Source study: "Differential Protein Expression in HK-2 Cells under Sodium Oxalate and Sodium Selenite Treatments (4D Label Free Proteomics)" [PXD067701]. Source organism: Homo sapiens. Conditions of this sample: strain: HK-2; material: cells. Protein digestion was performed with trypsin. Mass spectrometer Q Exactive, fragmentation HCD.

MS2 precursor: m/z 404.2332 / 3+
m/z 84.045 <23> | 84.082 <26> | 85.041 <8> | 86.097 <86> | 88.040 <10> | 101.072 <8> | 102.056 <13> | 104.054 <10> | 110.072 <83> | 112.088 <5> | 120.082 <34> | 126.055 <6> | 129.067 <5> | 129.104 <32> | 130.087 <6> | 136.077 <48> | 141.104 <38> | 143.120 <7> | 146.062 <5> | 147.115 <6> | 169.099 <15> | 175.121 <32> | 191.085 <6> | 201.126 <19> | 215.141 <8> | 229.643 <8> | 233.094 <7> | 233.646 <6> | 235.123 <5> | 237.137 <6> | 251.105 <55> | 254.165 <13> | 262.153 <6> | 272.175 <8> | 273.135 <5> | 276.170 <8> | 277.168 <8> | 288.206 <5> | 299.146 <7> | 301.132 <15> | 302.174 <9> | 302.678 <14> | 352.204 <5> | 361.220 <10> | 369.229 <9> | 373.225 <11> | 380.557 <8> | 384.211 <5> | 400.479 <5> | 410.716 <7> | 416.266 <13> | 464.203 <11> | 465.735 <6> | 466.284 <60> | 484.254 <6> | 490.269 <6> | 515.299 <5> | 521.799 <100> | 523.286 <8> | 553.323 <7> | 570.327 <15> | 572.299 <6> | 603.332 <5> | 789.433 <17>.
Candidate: APPRPATFPTR - 0.99
PTMs: none
Monoisotopic mass: 1209.6618 Da
Matched intensity: 28%
Cleavages seen: 6 of 10
Source protein: Myosin light chain kinase, smooth muscle (MYLK, Q15746)
Residues: 375-385
Taxon: Homo sapiens
Observed mass: 1209.678 Da
Peptide ends: one end was not made by the enzyme
Stretches of unproven order: P3-R4, P5-F8
Identified fragments: 112.088 -> immonium R-NH3, 120.082 -> immonium F, 141.104 -> a2, 169.099 -> b2, 175.121 -> y1, 276.170 -> y2, 302.174 -> y5-H2O++, 373.225 -> y3, 521.799 -> y9++, 570.327 -> y10++, 603.332 -> y5-H2O, 789.433 -> y7